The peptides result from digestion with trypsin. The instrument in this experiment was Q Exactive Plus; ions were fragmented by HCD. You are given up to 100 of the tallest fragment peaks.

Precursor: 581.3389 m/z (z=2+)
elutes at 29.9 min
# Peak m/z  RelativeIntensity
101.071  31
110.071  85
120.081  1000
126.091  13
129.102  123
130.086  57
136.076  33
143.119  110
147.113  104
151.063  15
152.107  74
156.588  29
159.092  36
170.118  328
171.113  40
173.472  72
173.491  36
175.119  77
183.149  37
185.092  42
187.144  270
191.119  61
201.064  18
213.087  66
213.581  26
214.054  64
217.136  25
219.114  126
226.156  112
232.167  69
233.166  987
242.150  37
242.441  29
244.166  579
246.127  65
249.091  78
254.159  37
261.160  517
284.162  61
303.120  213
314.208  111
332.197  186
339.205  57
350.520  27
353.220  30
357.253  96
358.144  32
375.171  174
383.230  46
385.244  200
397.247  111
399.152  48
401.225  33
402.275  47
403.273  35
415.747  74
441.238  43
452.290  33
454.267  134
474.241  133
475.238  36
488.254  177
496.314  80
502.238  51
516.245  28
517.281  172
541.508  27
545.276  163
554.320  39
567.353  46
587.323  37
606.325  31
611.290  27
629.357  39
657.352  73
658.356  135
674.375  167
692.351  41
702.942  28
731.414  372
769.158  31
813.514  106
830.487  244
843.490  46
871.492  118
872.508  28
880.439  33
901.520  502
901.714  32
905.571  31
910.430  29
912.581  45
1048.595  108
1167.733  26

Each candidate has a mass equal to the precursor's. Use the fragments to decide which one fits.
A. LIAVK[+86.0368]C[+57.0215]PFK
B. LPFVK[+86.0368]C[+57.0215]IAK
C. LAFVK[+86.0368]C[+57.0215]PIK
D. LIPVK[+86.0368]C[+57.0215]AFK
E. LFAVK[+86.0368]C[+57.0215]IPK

E; LFAVK[+86.0368]C[+57.0215]IPK. Tally of matched b and y ions: 2 for A, 2 for B, 8 for C, 2 for D and 11 for E.

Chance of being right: 0.90
Identified fragments: 120.081 immonium F, 233.166 a2, 244.166 y2, 261.160 b2, 901.520 y7, 731.414 y5, 830.487 y6, 385.244 internal AVK[+86.0368], 332.197 b3, 488.254 internal K[+86.0368]C[+57.0215]I, 375.171 internal K[+86.0368]C[+57.0215], 517.281 y4, 545.276 internal AVK[+86.0368]C[+57.0215], 474.241 internal VK[+86.0368]C[+57.0215], 219.114 internal FA, 129.102 y1-H2O, 226.156 y2-H2O, 314.208 internal VK[+86.0368], 143.119 internal AV-CO, 1048.595 y8, 147.113 y1, 357.253 y3, 415.747 y6^2, 191.119 internal FA-CO, 130.086 y1-NH3, 171.113 internal AV, 587.323 internal VK[+86.0368]C[+57.0215]I